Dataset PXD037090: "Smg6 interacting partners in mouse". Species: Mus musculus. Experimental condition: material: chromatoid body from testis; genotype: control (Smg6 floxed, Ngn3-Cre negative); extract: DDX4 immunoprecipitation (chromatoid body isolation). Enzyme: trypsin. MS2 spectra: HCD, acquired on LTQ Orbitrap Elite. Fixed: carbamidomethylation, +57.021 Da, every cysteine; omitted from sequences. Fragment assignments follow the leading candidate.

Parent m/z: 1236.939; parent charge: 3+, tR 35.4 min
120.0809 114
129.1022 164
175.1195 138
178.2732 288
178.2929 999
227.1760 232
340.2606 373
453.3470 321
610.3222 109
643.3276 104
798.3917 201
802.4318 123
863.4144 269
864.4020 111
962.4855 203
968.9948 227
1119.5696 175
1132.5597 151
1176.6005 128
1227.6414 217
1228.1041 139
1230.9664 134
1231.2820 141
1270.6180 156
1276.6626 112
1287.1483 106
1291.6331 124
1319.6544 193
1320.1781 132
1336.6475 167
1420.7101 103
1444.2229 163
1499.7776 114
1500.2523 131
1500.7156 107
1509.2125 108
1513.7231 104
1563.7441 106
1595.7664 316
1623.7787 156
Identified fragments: y10 = 1119.5696, y14 = 1595.7664, y14^2 = 798.3917, b2 = 227.1760, b3 = 340.2606, b4 = 453.3470, y1-H2O = 129.1022, parent-NH3^3 = 1231.2820, int PGLENV = 610.3222
Putative peptide: ILLLLPGLENVEMMDESSEPYSESTENSQLNVK [weak]
Measured neutral mass: 3707.795 Da